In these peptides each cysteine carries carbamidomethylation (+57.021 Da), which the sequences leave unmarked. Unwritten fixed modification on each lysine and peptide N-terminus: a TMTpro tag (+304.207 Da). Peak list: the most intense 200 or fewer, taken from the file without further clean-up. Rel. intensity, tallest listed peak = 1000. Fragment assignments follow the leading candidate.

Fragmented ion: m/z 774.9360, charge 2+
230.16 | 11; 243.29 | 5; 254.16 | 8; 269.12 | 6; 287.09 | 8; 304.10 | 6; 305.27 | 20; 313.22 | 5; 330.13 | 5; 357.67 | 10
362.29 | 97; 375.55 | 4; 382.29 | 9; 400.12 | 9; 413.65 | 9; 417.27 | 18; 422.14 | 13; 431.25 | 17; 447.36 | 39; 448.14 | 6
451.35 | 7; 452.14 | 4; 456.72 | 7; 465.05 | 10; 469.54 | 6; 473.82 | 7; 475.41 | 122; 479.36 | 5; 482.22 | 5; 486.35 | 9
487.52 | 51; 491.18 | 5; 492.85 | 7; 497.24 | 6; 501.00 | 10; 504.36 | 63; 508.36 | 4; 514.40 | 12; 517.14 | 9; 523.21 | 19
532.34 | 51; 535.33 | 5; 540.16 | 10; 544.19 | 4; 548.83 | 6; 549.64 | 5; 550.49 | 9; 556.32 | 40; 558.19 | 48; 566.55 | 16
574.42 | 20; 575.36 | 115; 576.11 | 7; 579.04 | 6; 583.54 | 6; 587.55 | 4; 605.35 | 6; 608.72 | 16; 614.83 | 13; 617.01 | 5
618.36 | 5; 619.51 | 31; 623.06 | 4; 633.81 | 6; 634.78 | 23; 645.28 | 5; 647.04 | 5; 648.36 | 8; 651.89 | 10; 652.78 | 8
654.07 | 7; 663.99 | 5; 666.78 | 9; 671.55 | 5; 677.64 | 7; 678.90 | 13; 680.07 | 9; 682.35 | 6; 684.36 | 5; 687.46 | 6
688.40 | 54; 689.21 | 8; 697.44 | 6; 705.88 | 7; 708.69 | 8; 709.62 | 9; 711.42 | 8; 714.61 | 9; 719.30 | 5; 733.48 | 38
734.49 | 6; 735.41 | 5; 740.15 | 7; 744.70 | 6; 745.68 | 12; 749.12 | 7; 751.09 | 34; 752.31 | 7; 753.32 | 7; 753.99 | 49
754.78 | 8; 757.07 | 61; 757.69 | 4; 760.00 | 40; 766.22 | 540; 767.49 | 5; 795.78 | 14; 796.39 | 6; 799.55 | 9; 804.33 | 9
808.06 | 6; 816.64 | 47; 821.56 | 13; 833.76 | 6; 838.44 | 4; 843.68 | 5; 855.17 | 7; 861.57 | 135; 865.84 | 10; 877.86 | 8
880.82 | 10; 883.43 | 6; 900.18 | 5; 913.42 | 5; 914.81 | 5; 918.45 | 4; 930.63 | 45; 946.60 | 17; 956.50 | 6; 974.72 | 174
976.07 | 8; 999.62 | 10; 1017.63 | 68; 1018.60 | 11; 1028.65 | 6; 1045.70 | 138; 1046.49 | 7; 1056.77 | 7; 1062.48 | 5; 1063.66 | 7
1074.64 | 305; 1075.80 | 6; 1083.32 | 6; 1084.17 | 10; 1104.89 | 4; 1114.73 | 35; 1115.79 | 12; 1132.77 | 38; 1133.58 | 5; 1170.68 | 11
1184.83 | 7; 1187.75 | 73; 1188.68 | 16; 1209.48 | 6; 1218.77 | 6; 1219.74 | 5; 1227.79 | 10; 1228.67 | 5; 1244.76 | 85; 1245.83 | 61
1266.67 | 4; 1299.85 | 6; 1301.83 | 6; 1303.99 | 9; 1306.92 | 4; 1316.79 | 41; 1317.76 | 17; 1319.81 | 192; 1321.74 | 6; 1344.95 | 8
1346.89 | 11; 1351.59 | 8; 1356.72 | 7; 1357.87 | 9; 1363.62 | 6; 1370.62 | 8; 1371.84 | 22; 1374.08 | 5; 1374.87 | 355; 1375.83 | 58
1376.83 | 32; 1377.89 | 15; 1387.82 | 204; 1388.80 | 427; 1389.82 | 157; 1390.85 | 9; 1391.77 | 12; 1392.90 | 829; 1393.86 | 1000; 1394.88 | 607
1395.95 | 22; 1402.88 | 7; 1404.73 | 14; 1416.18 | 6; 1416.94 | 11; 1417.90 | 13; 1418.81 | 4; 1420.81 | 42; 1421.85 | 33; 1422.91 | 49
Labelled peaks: y4 at 504.36 | y5 at 575.36 | y6 at 688.40 | y7 at 816.64 | y8 at 930.63 | y9 at 1017.63 | y10 at 1074.64 | y11 at 1187.75 | b1 at 362.29 | b2 at 475.41 | b3 at 532.34 | b4 at 619.51 | b5 at 733.48 | b6 at 861.57 | b7 at 974.72 | b8 at 1045.70 | b9 at 1132.77 | b10 at 1245.83 | b11 at 1374.87 | b9-H2O at 1114.73 | a2 at 447.36 | p-H2O++ at 766.22 | y6 isotope at 689.21 | b5 isotope at 734.49 | y9 isotope at 1018.60 | y10 isotope at 1075.80 | b9-H2O isotope at 1115.79 | b9 isotope at 1133.58 | y11 isotope at 1188.68 | b11 isotope at 1375.83
ID: GLGSNQIASLER (prob. 0.99)
Mods: only the fixed ones
Molecular formula: C59[13C]7H114N18[15N]2O22
Theoretical neutral mass: 1547.8592 Da
Error: -1.1 ppm
Share of listed intensity explained: 34%
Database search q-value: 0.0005

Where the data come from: This sample is of Streptomyces venezuelae origin. Recorded for this sample: strain: NRRL B-65442; material: mycelium from agar colonies; time: 5 days; mixed channels: wild type and mtrA deletion, each on MYM agar and R2YE agar; genome: NZ_CP018074.1. Peptides were produced with trypsin as the protease. Which instrument and fragmentation? Orbitrap Eclipse and CID. MS2 resolution: low (0.5 m/z tolerance).